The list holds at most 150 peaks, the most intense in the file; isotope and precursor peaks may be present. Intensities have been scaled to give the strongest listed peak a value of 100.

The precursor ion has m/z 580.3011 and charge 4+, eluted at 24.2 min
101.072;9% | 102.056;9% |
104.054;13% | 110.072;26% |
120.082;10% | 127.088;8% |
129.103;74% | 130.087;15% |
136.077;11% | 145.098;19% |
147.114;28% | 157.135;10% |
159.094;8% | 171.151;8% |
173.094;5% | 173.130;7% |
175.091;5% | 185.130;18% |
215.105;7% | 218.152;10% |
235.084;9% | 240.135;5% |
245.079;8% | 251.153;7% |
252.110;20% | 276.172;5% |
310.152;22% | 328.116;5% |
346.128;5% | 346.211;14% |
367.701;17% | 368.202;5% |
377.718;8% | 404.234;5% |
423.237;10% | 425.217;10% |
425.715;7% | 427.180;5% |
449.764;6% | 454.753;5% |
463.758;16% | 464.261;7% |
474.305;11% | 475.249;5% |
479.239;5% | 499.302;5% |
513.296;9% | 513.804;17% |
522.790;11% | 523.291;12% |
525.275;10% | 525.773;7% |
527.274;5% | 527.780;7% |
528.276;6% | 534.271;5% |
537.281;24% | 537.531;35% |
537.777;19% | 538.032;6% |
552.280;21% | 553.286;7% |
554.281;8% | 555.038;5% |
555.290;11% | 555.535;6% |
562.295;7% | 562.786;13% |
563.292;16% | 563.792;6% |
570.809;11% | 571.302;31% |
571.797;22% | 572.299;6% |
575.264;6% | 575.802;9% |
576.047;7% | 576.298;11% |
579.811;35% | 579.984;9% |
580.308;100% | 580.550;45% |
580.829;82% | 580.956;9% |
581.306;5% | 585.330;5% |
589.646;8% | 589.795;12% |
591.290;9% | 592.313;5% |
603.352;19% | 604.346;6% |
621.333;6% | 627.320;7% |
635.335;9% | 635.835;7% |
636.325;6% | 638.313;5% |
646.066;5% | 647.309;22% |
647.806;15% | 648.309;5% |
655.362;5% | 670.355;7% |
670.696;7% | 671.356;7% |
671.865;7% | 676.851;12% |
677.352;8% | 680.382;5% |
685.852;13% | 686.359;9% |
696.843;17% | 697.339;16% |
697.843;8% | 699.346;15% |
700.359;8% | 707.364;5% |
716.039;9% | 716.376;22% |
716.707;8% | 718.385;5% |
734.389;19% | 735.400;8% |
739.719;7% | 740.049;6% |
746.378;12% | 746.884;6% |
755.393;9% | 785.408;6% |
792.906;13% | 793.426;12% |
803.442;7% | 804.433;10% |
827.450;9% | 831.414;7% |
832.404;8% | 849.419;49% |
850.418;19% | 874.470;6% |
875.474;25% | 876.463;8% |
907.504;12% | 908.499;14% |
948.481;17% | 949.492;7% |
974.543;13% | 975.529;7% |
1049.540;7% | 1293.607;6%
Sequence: TAHLEFKVVDETVDMEKAQK (very high, 99%)
Modified residues: none
Chemical formula: C101H164N26O34S
Peak annotations:
| m/z | ion |
|---|---|
| 129.103 | y(1)-H2O |
| 849.419 | y(7) |
| 537.531 | y(18)++++ M+1 |
| 147.114 | y(1) |
| 110.072 | imm. H |
| 537.281 | y(18)++++ |
| 647.309 | y(11)++ |
| 310.152 | b(3) |
| 716.376 | y(6)-H2O |
| 552.280 | b(5) |
| 603.352 | y(5) |
| 850.418 | y(7) M+1 |
| 145.098 | a(2) |
| 734.389 | y(6) |
| 537.777 | y(18)++++ M+2 |
| 948.481 | y(8) |
| 367.701 | y(6)++ |
| 696.843 | y(12)++ |
| 463.758 | b(8)++ |
| 697.339 | y(12)++ M+1 |
| 647.806 | y(11)++ M+1 |
| 699.346 | b(6) |
| 130.087 | y(1)-NH3 |
| 346.211 | y(3) |
| 908.499 | b(8)-H2O |
| 792.906 | b(14)++ |
| 685.852 | b(12)++ |
| 104.054 | imm. M |
| 589.795 | y(10)++ |
| 676.851 | b(12)-H2O++ |
| 746.378 | y(13)++ |
| 570.809 | b(10)++ |
| 474.305 | y(4) |
| 555.290 | y(19)++++ M+1 |
| 576.298 | p-NH3++++ M+1 |
| 423.237 | b(4) |
| 425.217 | y(7)++ |
| 525.275 | y(9)++ |
| 120.082 | imm. F |
| 716.039 | y(18)+++ |
| 827.450 | b(7) |
| 635.335 | b(11)++ |
| 686.359 | b(12)++ M+1 |
| 513.296 | b(9)++ |
| 575.802 | p-H2O++++ |
| 102.056 | imm. E |
| 101.072 | imm. Q |
| 245.079 | DE internal |
| 589.646 | y(15)+++ |
| 697.843 | y(12)++ M+2 |
| 677.352 | b(12)-H2O++ M+1 |
| 832.404 | y(7)-NH3 |
| 1049.540 | y(9) |
| 739.719 | y(19)+++ |
| 949.492 | y(8) M+1 |
| 576.047 | p-NH3++++ |
| 215.105 | VD internal |
| 635.835 | b(11)++ M+1 |
| 562.295 | b(10)-NH3++ |
| 525.773 | y(9)++ M+1 |
| 464.261 | b(8)++ M+1 |
| 425.715 | y(7)++ M+1 |
| 670.355 | y(17)+++ |
| 671.356 | a(6) |
| 831.414 | y(7)-H2O |
| 251.153 | HL internal |
| 553.286 | b(5) M+1 |
| 538.032 | y(18)++++ M+3 |
| 740.049 | y(19)+++ M+1 |
| 746.884 | y(13)++ M+1 |
| 1293.607 | y(11) |
| 534.271 | b(5)-H2O |
| 555.038 | y(19)++++ |
| 328.116 | DET-H2O internal |
| 585.330 | y(5)-H2O |
| 648.309 | y(11)++ M+2 |
| 173.094 | b(2) |
| 368.202 | y(6)++ M+1 |
| 454.753 | b(8)-H2O++ |
| 276.172 | FK internal |
| 346.128 | DET internal |
| 638.313 | y(11)-H2O++ |

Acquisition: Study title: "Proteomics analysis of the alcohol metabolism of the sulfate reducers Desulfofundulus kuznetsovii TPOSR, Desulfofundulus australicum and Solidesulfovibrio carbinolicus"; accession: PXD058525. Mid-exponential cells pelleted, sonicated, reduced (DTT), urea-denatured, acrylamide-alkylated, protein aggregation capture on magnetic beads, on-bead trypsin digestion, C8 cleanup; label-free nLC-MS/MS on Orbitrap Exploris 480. Experimental condition: material: cells; genotype: wild type; treatment: electron donor: ethanol; dose: 20 mM; medium: sulfate basal medium with cobalt and vitamin B12; time: mid-exponential phase. Proteins were digested with trypsin. Instrument used: Orbitrap Exploris 480. Fragmentation used: HCD.